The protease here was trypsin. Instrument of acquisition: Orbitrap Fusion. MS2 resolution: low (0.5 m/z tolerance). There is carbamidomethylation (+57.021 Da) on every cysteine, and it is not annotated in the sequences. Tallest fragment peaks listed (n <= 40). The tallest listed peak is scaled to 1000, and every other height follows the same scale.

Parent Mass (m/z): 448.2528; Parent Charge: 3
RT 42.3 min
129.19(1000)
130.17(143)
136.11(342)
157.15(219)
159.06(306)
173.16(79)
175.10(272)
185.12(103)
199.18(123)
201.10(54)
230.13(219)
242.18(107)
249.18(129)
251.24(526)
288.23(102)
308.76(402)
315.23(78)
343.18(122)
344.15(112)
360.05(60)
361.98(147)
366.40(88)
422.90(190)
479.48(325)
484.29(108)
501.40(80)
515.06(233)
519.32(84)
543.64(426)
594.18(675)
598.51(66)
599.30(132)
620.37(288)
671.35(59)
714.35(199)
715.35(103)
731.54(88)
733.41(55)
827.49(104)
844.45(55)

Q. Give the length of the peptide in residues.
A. Its length is 13 residues.

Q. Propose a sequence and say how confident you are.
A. GVTGALIDDGRLR
Chance of being right: 99%
Alternatives: none in contention

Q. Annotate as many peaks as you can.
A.
129.19,a2
594.18,y11++
251.24,y4++
543.64,y10++
308.76,y5++
479.48,y8++
175.10,y1
515.06,y9++
157.15,b2
230.13,a3
714.35,y6-NH3
422.90,y7++
599.30,y5-NH3
484.29,y4-NH3
715.35,y6-NH3 M+1
288.23,y2
731.54,y6
366.40,y6++
519.32,b11-H2O++
501.40,y4
315.23,b4
598.51,y5-H2O
844.45,y7

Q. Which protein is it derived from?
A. Succinate semialdehyde dehydrogenase (MSMEI_5386, I7G7Z8), residues 215 to 227.